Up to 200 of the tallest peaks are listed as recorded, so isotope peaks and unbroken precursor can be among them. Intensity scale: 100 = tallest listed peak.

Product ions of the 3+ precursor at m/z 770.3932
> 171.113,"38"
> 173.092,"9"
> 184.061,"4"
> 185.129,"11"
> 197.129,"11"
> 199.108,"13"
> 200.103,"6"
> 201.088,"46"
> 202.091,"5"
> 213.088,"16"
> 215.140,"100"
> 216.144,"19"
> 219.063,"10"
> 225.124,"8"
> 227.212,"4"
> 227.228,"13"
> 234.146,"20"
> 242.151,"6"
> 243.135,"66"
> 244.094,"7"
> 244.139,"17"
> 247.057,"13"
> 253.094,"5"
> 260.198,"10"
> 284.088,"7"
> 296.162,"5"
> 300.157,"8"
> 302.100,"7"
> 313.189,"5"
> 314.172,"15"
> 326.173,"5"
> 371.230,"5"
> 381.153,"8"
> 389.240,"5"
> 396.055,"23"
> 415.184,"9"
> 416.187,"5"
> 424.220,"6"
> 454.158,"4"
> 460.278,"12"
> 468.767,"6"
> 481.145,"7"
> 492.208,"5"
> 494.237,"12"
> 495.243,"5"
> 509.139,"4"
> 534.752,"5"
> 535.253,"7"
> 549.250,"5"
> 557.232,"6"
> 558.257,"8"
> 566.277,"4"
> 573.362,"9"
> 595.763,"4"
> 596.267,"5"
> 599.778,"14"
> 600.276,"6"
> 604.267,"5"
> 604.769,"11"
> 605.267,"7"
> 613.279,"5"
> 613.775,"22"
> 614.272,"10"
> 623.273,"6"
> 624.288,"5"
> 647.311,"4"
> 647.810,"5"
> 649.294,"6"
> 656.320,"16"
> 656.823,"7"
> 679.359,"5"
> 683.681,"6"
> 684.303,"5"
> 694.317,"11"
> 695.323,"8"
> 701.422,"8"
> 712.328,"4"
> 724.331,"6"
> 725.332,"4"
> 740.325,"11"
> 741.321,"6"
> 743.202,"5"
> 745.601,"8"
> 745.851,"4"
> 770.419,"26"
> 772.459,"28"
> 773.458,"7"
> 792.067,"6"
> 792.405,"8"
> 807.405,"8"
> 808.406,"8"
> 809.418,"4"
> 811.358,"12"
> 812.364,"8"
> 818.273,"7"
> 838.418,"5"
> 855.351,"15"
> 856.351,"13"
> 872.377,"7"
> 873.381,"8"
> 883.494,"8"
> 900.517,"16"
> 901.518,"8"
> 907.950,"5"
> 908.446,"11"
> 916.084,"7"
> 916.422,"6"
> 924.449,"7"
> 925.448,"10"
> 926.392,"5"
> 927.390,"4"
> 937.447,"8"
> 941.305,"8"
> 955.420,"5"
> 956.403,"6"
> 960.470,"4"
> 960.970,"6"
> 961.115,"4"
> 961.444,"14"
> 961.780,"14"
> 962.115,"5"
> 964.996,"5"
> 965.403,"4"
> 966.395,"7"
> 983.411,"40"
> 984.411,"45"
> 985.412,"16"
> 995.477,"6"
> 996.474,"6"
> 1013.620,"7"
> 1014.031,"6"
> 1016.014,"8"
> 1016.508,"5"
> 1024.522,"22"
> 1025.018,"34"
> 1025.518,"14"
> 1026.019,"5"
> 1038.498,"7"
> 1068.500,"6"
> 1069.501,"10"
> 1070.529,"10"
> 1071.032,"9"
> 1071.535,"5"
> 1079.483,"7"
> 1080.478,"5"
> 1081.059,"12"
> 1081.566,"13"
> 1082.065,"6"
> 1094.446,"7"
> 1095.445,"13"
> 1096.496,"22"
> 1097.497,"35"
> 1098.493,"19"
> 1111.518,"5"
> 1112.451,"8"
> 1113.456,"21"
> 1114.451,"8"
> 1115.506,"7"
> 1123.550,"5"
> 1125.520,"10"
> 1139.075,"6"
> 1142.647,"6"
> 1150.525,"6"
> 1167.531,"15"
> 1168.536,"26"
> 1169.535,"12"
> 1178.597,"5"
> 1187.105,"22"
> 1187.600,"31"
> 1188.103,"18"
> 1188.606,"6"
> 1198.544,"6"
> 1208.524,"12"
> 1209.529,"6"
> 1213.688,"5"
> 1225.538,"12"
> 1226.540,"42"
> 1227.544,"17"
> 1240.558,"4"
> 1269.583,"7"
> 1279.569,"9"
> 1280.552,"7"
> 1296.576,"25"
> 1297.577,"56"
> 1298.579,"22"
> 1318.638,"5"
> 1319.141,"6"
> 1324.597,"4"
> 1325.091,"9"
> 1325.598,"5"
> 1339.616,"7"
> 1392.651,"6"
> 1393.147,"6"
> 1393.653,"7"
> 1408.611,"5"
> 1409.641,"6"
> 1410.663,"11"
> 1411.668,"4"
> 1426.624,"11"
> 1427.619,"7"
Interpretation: GDSTELHDQIAELQAQIAELK - 99%
Molecular formula: C98H161N27O37
Calculated mass: 2308.1547 Da
Mass error: +1.3 ppm
Matched intensity: 17%
Cleavages seen: 13 of 20
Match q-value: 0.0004
Protein: Myosin-9 isoform X1 (myh9b, A0AC58J082)
Organism: Danio rerio
Precursor neutral mass: 2308.158 Da
Peptide ends: one end was not made by the enzyme
Marked peaks:
mz,ion
260.198,y2
389.240,y3
460.278,y4
573.362,y5
701.422,y6
772.459,y7
900.517,y8
1142.647,y10
1213.688,y11
740.325,b7
855.351,b8
983.411,b9
492.208,b9(2+)
1096.496,b10
1167.531,b11
1296.576,b12
925.448,b17(2+)
960.970,b18(2+)
371.230,y3-H2O
883.494,y8-NH3
965.403,b9-H2O
712.328,a7
955.420,a9
1068.500,a10
773.458,y7 13C
856.351,b8 13C
901.518,y8 13C
984.411,b9 13C
985.412,b9 13C2

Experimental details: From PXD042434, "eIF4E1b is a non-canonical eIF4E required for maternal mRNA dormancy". The analysed material came from Danio rerio. Proteolysis was carried out with trypsin. Acquired with HCD fragmentation.